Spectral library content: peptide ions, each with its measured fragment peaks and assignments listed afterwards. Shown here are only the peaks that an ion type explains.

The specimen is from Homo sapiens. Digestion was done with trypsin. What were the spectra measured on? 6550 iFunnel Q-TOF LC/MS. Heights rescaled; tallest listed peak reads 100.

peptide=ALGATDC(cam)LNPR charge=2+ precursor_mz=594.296
157.133 ... 100 a2
185.128 ... 36 b2
242.148 ... 42 b3
272.170 ... 49 y2
386.215 ... 18 y3
493.230 ... 38 y9-H2O^2
502.234 ... 36 y9^2
585.285 ... 35 parent-H2O^2
659.328 ... 16 y5
774.359 ... 22 y6
875.409 ... 26 y7
916.420 ... 16 b9
946.433 ... 14 y8
1003.460 ... 46 y9
Chance of being right: 0.99

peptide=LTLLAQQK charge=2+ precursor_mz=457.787
187.143 ... 69 a2
197.126 ... 40 b2-H2O
199.178 ... 19 int. LL-CO
215.138 ... 70 b2
227.176 ... 16 int. LL
275.171 ... 12 y2
310.212 ... 51 b3-H2O
328.222 ... 14 b3
350.724 ... 39 y6^2
441.306 ... 20 b4
448.781 ... 25 parent-H2O^2
474.265 ... 57 y4
587.348 ... 95 y5
700.432 ... 100 y6
Chance of being right: 0.99